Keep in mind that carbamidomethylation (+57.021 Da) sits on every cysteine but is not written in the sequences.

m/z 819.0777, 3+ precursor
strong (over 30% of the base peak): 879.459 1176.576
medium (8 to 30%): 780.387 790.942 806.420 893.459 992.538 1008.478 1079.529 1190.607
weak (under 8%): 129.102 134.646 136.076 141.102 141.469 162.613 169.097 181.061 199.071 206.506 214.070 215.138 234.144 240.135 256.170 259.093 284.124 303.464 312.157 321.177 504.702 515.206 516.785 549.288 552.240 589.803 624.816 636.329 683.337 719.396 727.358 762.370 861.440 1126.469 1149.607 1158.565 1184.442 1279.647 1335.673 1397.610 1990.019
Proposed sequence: VPLPDNGSVIESAPADSSGIVESSK, probability 99%
Mods: none
Precursor mass error: -0.5 ppm
Intensity explained: 81%
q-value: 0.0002
Observed mass: 2454.211 Da
Peak annotations:
  234.144 y2+
  321.177 y3+
  549.288 y5+
  719.396 y7+
  806.420 y8+
  893.459 y9+
  1008.478 y10+
  1079.529 y11+
  1176.576 y12+
  636.329 b6+
  780.387 b8+
  879.459 b9+
  992.538 b10+
  1279.647 b13+
  129.102 y1-H2O+
  1158.565 y12-H2O+
  762.370 b8-H2O+
  861.440 b9-H2O+
  1190.607 b12-H2O+
  141.102 int(AP-CO)
  169.097 int(AP)
  240.135 int(APA)
  284.124 int(PAD)
  515.206 int(PADSSG)

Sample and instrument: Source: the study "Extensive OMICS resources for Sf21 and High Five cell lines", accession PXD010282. Organisms in this study: Spodoptera frugiperda and Trichoplusia ni. Conditions of this sample: strain: High Five; material: cells; extract: tryptic peptides, high pH reversed-phase prefractionated; method: MaxQuant Andromeda peak list, HCD FTMS. The enzyme used for digestion was trypsin. These are deconvoluted peaks, so an ion of higher charge, the precursor included, can appear at its 1+ m/z.